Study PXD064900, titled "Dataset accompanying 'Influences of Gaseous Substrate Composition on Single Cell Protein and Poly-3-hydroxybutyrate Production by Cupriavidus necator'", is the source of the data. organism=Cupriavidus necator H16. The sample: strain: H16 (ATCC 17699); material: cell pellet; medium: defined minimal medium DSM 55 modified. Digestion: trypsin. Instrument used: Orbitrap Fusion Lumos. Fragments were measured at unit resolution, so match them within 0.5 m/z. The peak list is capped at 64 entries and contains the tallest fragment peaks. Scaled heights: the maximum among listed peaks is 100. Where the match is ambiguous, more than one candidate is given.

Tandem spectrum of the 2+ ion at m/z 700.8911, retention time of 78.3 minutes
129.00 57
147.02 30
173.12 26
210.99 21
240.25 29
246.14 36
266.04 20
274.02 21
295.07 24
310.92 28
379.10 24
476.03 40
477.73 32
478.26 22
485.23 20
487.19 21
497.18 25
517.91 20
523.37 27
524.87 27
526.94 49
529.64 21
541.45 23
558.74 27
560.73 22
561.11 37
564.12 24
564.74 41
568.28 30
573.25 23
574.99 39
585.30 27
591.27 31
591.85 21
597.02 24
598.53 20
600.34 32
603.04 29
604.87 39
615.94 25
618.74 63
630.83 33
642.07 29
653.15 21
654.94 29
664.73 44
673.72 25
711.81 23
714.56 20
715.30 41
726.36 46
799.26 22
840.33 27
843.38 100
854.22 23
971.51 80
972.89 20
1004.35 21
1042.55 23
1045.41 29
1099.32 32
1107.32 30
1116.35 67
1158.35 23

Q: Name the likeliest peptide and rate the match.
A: SDVQQKIDQIVK
Confidence: secure

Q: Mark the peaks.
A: 147.02 [y1], 246.14 [y2], 487.19 [y4], 715.30 [y6], 843.38 [y7], 971.51 [y8], 600.34 [y10++], 799.26 [b7], 1042.55 [b9], 129.00 [y1-H2O], 585.30 [y5-NH3], 274.02 [a3]